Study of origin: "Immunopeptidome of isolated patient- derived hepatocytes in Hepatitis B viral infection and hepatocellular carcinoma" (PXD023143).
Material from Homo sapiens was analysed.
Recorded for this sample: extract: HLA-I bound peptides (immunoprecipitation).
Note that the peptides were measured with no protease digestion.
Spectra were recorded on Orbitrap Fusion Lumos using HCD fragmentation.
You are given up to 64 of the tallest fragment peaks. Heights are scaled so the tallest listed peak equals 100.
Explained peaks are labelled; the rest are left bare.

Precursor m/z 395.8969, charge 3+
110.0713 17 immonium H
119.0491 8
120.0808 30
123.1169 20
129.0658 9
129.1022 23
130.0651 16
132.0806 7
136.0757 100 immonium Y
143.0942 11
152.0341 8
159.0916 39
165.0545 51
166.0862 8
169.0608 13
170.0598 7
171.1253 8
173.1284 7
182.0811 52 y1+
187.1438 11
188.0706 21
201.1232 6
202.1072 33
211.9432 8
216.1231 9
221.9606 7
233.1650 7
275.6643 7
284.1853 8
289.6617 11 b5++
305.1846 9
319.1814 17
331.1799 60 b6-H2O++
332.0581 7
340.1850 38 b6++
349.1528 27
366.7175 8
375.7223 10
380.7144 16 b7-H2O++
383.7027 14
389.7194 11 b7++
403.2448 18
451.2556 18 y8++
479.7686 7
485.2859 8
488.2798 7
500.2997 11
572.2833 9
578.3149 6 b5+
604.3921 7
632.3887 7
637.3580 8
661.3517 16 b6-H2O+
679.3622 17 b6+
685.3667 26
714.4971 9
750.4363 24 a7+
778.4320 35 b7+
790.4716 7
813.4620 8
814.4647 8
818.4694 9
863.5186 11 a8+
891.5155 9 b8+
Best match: RQHGVTVILY, probability 99%
Mods: none; Calculated mass: 1184.6666 Da; Precursor mass error: +1.9 ppm; Explained intensity: 41%; Observed mass: 1184.669 Da